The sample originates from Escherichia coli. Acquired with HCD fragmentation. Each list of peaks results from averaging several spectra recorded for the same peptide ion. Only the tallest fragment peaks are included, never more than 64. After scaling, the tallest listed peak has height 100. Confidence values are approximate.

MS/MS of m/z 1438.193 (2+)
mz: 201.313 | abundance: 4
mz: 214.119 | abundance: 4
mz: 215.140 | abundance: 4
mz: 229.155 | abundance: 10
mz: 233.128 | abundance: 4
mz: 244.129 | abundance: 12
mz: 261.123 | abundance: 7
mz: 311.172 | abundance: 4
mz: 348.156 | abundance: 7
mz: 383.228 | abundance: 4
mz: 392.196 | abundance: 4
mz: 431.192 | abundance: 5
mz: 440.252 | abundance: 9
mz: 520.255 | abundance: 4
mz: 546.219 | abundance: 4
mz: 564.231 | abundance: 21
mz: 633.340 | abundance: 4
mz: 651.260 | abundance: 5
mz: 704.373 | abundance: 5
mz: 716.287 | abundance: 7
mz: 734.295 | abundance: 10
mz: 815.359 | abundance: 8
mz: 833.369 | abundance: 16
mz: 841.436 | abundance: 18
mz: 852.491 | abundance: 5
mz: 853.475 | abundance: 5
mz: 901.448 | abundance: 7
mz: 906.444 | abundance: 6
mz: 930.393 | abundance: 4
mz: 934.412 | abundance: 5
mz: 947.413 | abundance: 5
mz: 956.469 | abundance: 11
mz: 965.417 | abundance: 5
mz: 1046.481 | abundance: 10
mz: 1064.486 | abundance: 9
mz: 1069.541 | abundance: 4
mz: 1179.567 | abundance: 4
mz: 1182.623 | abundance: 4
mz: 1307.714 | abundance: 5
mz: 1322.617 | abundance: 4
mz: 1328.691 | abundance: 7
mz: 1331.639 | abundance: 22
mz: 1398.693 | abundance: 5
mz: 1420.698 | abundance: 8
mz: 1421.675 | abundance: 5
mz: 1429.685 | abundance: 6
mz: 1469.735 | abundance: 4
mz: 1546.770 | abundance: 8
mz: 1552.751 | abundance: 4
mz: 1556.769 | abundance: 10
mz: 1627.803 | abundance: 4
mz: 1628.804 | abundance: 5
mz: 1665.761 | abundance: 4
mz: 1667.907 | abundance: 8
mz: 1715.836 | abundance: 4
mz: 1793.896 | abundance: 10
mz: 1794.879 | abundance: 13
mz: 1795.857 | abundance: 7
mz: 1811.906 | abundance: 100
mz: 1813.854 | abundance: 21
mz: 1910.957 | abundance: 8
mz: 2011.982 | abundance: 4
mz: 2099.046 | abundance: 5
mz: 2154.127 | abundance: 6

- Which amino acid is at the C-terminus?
  Lysine, written K.

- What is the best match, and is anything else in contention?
  NVPYSTDSTVPSASASELIDHALQMNK, very strong

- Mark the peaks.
  b2	214.12
int PY-CO	233.13
y2-NH3	244.13
int PY	261.12
b3	311.17
int PYS	348.16
y3	392.20
y4	520.26
int PYSTD	564.23
y5	633.34
int PYSTDS	651.26
y6	704.37
y7	841.44
y17^2	906.44
b9-H2O	947.41
y8	956.47
b9	965.42
b10-H2O	1046.48
b10	1064.49
y9	1069.54
y10	1182.62
y25-H2O^2	1322.62
y25^2	1331.64
y12	1398.69
p-NH3^2	1429.69
y13	1469.74
y14	1556.77
y15	1627.80
y15+i	1628.80
y17-H2O	1793.90
y17-NH3	1794.88
y17-NH3+i	1795.86
y17	1811.91
y18	1910.96
y19	2011.98
y20	2099.05